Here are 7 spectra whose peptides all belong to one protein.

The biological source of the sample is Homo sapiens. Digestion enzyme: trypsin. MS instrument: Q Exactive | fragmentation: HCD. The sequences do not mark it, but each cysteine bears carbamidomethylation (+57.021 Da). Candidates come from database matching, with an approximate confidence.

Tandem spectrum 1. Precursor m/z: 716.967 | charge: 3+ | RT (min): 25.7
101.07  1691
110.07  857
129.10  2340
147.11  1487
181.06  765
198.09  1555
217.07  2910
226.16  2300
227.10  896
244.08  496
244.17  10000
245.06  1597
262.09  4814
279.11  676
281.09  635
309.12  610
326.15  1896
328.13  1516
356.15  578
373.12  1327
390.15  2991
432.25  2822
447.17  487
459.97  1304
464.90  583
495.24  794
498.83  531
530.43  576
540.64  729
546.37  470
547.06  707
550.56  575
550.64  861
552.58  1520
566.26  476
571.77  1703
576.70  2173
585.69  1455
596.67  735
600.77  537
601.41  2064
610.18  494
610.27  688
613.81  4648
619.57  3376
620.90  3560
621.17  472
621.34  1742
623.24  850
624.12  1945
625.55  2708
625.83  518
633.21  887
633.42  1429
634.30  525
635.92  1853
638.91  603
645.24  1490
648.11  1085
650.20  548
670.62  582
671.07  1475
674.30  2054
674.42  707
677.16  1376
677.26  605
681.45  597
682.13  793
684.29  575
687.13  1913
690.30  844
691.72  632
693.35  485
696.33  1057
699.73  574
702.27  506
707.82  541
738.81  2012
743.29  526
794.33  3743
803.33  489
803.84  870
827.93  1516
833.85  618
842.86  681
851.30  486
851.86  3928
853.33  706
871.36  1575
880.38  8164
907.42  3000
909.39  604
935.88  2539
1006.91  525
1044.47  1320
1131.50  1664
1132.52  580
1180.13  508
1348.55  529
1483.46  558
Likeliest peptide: M[Oxidation]NQGPEESESHLCSDSTPK (near certain, 99%)
Peaks accounted for:
y2: 244.17
y16^2: 880.38
b2: 262.09
y15^2: 851.86
y7: 794.33
y8: 907.42
b3: 390.15
y4: 432.25
y17-NH3^2: 935.88
y1-H2O: 129.10
y2-H2O: 226.16
y12^2: 674.30
y13^2: 738.81
b3-CH4SO: 326.15
immonium Q: 101.07
y10: 1131.50
b2-NH3: 245.06
y16-H2O^2: 871.36
b2-CH4SO: 198.09
y1: 147.11
b3-NH3: 373.12
y9: 1044.47
int(PE): 227.10
y14^2 13C: 803.84
immonium H: 110.07
y15-H2O^2: 842.86
int(PEE): 356.15
y6: 634.30
b2-H2O: 244.08
y14^2: 803.33
b4: 447.17
y10^2: 566.26

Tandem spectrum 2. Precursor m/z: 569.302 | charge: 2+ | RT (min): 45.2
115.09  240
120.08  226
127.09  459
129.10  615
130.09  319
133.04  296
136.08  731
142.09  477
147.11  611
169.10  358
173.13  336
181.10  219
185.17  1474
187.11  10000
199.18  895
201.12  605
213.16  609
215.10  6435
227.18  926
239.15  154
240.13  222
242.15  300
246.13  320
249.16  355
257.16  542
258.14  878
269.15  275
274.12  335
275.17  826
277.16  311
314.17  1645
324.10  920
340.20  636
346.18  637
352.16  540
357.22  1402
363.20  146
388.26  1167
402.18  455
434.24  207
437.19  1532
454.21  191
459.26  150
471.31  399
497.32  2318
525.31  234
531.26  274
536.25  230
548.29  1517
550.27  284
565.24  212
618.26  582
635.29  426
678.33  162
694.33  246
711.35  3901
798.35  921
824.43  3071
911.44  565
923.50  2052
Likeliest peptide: DVVLYCLQK (near certain, 99%)
Peaks accounted for:
a2: 187.11
b2: 215.10
y5: 711.35
y6: 824.43
y7: 923.50
b3: 314.17
int(LYC): 437.19
y4: 548.29
int(VL-CO): 185.17
y3: 388.26
int(YC): 324.10
y2-NH3: 258.14
y2: 275.17
immonium Y: 136.08
y1-H2O: 129.10
y1: 147.11
int(VL): 213.16
y2-H2O: 257.16
int(CLQ): 402.18
int(LY-CO): 249.16
int(CL): 274.12
int(CL-CO): 246.13
y1-NH3: 130.09
int(LY): 277.16
int(LQ): 242.15
immonium C(cam): 133.04
int(LYCL): 550.27
y4-NH3: 531.26
y5-NH3: 694.33
int(VLYC): 536.25
int(YCLQ): 565.24

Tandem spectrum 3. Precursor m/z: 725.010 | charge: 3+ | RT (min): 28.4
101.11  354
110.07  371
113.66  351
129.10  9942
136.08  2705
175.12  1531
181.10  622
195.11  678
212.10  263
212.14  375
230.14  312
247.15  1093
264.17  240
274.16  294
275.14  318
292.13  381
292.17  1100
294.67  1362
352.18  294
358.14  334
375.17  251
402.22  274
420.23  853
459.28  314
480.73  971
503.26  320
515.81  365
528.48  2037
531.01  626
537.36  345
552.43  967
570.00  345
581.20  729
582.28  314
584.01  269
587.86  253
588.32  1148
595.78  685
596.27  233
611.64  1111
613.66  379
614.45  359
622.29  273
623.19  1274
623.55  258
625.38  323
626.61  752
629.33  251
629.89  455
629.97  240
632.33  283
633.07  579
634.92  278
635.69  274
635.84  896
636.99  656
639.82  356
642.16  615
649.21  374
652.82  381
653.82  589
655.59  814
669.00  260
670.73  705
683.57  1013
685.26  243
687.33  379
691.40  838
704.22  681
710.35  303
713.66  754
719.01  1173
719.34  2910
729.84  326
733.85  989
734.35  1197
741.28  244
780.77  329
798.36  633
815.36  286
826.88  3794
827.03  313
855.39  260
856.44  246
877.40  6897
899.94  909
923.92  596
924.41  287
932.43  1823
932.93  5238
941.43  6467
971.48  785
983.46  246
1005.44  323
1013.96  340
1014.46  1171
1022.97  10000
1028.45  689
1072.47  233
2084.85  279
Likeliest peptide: KYQTGEYLTEQEDEQRR (near certain, 99%)
Peaks accounted for:
y16^2: 1022.97
y14^2: 877.40
y15^2: 941.43
y15-NH3^2: 932.93
y13^2: 826.88
p-NH3^3: 719.34
immonium Y: 136.08
y15-H2O^2: 932.43
y1: 175.12
y4^2: 294.67
y11^2 13C: 734.35
p-H2O^3: 719.01
y16-NH3^2: 1014.46
y4: 588.32
b2: 292.17
y11^2: 733.85
y7^2: 480.73
b3: 420.23
y9^2: 595.78
y12^2: 798.36
a1: 101.11
y16-H2O^2: 1013.96
b4-H2O: 503.26
b2-NH3: 275.14
y3: 459.28
y3^2: 230.14
y5^2: 352.18
b2-H2O: 274.16
y6-NH3: 815.36
b3-H2O: 402.22
a2: 264.17
y8-NH3: 1072.47

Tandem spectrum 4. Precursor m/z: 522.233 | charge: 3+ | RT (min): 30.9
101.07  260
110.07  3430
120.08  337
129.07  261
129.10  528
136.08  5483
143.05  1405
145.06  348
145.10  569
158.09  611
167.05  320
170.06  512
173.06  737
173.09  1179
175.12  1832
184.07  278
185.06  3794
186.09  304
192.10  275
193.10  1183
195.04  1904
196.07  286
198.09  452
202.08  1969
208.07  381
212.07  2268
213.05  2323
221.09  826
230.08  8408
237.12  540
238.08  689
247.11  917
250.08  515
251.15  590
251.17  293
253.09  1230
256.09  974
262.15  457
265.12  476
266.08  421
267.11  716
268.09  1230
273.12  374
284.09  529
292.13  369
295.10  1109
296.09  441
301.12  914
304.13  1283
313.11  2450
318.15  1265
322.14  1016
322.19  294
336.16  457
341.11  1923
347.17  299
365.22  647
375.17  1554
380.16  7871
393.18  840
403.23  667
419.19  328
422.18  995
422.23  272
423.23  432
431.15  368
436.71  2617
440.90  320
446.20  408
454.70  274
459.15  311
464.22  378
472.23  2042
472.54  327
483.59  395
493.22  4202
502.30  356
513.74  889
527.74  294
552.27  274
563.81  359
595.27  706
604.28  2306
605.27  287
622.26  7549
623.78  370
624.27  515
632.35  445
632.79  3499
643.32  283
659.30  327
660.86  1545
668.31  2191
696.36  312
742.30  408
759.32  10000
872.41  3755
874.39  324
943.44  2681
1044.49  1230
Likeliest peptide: DNAGYTALHEACSR (near certain, 99%)
Peaks accounted for:
y6: 759.32
b2: 230.08
y6^2: 380.16
y5: 622.26
immonium Y: 136.08
y4: 493.22
y7: 872.41
y11^2: 632.79
immonium H: 110.07
y7^2: 436.71
b2-NH3: 213.05
y10^2: 604.28
b2-H2O: 212.07
y12^2: 668.31
a2: 202.08
b4-NH3: 341.11
y1: 175.12
int(GYT-H2O): 304.13
int(YTA-H2O): 318.15
y9: 1044.49
int(GY-CO): 193.10
int(TA): 173.09
int(GYT): 322.14
y3: 422.18
int(YT-H2O): 247.11
b3: 301.12
y9-H2O^2: 513.74
int(AGYT): 393.18
int(GY): 221.09
int(HE): 267.11
y10-H2O^2: 595.27
y1-NH3: 158.09
int(LH): 251.15
int(TA-CO): 145.10
int(YT-CO): 237.12
b3-NH3: 284.09
y11-NH3^2: 624.27
int(YT): 265.12
y2: 262.15
int(YTA): 336.16
int(TALH): 423.23
y6-NH3: 742.30
a3: 273.12
y11-H2O^2: 623.78
int(AGY): 292.13
y12-H2O^2: 659.30
int(NA): 186.09
int(ALH): 322.19
b10-H2O^2: 527.74
int(AG): 129.07
int(AG-CO): 101.07

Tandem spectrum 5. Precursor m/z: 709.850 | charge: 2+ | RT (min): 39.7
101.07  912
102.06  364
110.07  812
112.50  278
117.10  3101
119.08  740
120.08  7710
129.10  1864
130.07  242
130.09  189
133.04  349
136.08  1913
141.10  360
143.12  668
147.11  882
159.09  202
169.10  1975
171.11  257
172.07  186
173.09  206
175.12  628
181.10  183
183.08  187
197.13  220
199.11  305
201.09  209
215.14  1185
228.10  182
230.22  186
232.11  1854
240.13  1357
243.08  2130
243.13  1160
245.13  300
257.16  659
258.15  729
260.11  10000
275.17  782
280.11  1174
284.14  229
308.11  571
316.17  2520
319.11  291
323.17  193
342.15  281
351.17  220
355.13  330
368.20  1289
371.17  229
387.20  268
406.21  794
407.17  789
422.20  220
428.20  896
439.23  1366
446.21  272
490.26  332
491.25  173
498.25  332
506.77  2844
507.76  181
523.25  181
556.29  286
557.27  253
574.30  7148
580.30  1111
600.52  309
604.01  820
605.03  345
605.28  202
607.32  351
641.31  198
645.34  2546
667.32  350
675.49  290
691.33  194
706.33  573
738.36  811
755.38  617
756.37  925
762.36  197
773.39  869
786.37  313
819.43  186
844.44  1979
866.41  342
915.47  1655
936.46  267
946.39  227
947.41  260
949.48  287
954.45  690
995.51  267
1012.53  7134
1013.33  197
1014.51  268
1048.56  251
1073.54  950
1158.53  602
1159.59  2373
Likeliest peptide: VCFPAAQAPAMQK (near certain, 99%)
Peaks accounted for:
b2: 260.11
immonium F: 120.08
y5: 574.30
y10: 1012.53
y10^2: 506.77
y6: 645.34
int(FPA): 316.17
y11: 1159.59
y8: 844.44
int(PA): 169.10
y1-H2O: 129.10
a2: 232.11
y9: 915.47
int(PAAQA): 439.23
int(PAA): 240.13
int(PAAQ): 368.20
int(CF-CO): 280.11
y11^2: 580.30
y7-NH3: 756.37
immonium Q: 101.07
int(PAMQ): 428.20
y1: 147.11
y7: 773.39
y3: 406.21
b3: 407.17
y2: 275.17
y2-NH3: 258.15
y2-H2O: 257.16
int(CF): 308.11
int(PA-CO): 141.10
immonium C(cam): 133.04
y10-NH3^2: 498.25
int(FP): 245.13
y7^2: 387.20
y5-NH3: 557.27
int(APAM): 371.17
y6^2: 323.17
y1-NH3: 130.09

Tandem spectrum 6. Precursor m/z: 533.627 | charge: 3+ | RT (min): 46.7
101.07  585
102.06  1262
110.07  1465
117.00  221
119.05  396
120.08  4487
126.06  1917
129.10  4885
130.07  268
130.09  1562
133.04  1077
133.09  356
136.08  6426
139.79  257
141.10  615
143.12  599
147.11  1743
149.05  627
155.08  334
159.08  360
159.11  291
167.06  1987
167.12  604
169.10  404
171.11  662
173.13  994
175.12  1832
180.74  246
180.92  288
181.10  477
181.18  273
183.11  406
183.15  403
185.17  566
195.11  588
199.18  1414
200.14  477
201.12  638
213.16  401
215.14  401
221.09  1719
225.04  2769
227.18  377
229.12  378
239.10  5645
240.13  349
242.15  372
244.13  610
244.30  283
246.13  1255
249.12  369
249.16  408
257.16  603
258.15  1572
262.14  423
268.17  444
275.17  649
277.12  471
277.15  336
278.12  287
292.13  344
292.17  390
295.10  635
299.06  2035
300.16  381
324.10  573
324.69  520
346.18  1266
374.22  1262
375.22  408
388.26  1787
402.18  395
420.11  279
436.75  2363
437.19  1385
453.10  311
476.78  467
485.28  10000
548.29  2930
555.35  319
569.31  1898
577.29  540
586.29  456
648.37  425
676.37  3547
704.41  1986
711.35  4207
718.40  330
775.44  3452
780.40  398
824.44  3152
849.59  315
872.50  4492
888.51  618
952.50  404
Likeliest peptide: LGYKDVVLYCLQK (near certain, 99%)
Peaks accounted for:
immonium Y: 136.08
y1-H2O: 129.10
y5: 711.35
b6: 676.37
b7: 775.44
y6: 824.44
y4: 548.29
y9^2: 569.31
y3: 388.26
y1: 147.11
y2-NH3: 258.15
y1-NH3: 130.09
int(LYC): 437.19
immonium C(cam): 133.04
b2: 171.11
y2: 275.17
b8: 888.51
y2-H2O: 257.16
a2: 143.12
immonium Q: 101.07
b5: 577.29
a6: 648.37
int(CLQ): 402.18

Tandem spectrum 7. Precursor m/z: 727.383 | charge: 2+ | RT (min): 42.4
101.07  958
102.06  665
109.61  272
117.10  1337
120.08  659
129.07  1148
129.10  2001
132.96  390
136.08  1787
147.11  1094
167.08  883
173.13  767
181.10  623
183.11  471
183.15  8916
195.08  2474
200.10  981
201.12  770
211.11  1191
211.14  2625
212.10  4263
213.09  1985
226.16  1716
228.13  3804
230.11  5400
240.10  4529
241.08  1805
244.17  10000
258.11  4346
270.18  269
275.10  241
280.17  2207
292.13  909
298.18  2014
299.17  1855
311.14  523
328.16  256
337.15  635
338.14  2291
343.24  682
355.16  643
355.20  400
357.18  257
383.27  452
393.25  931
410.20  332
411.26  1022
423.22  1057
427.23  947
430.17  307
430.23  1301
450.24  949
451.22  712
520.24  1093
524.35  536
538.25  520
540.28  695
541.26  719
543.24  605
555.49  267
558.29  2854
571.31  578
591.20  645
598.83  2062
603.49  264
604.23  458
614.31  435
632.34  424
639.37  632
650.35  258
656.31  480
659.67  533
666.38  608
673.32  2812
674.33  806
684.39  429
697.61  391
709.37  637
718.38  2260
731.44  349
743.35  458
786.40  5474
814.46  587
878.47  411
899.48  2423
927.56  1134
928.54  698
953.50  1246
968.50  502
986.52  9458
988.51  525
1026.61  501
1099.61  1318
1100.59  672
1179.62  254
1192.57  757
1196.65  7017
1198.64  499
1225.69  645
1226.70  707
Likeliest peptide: QEPISIIDQGEPK (near certain, 99%)
Peaks accounted for:
y2: 244.17
y9: 986.52
int(PI-CO): 183.15
y11: 1196.65
y7: 786.40
a2: 230.11
b2-H2O: 240.10
b2: 258.11
y5: 558.29
y6: 673.32
int(PI): 211.14
y8: 899.48
b3-NH3: 338.14
p-H2O^2: 718.38
int(PIS-H2O): 280.17
y11^2: 598.83
int(PIS): 298.18
y1-H2O: 129.10
b2-NH3: 241.08
y2-H2O: 226.16
y10: 1099.61
y4: 430.23
y1: 147.11
int(PISI): 411.26
a1: 101.07
int(IS): 201.12
int(IS-CO): 173.13
y5-NH3: 541.26
b4-NH3: 451.22
y5-H2O: 540.28
immonium E: 102.06
b3: 355.16
b3-H2O: 337.15
int(PISIID): 639.37
int(PISII): 524.35
b5-NH3: 538.25
y9-H2O: 968.50
int(IS-H2O): 183.11
b8-H2O: 878.47
y3-H2O: 355.20
b6-H2O: 650.35
int(IDQ): 357.18
y11-NH3: 1179.62

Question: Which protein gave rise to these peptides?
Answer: BCL-6 corepressor-like protein 1 (BCORL1, Q5H9F3).